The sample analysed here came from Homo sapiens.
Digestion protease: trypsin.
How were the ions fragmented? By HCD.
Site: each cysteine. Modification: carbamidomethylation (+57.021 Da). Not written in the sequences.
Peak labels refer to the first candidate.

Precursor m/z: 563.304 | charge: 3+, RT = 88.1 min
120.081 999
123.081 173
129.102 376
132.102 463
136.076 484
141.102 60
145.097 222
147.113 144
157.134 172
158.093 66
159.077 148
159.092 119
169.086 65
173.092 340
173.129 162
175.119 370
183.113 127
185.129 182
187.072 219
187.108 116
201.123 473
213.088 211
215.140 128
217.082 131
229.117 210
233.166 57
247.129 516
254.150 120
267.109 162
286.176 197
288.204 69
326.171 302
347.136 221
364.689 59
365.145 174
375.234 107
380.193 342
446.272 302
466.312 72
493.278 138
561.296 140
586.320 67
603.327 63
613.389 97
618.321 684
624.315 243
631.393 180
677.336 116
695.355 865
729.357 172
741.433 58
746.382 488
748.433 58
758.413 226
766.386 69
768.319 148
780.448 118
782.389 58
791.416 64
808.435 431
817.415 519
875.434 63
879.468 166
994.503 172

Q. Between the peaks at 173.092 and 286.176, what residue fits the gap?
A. The separation is 113.084, consistent with leucine or isoleucine (L/I) at residue mass 113.084.

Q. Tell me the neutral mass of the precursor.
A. 1686.890 Da, which is the difference m/z − 1.00728 multiplied by 3.

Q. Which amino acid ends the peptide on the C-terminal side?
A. Arginine (R)

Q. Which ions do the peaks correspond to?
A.
m/z 175.119: y1+
m/z 288.204: y2+
m/z 375.234: y3+
m/z 446.272: y4+
m/z 561.296: y5+
m/z 618.321: y6+
m/z 746.382: y7+
m/z 817.415: y8+
m/z 173.092: b2+
m/z 286.176: b3+
m/z 758.413: b7+
m/z 158.093: y1-NH3+
m/z 729.357: y7-NH3+
m/z 364.689: y7-H2O++
m/z 145.097: a2+
m/z 326.171: internal PDL
m/z 120.081: immonium F

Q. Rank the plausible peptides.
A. TALFPDLLAQGN(deam)ASLR 0.99

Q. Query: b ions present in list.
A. b2, b3 and b7.

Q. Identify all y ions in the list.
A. y1, y2, y3, y4, y5, y6, y7 and y8.

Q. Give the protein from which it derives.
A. CD276 antigen (CD276, Q5ZPR3), residues 93 to 108.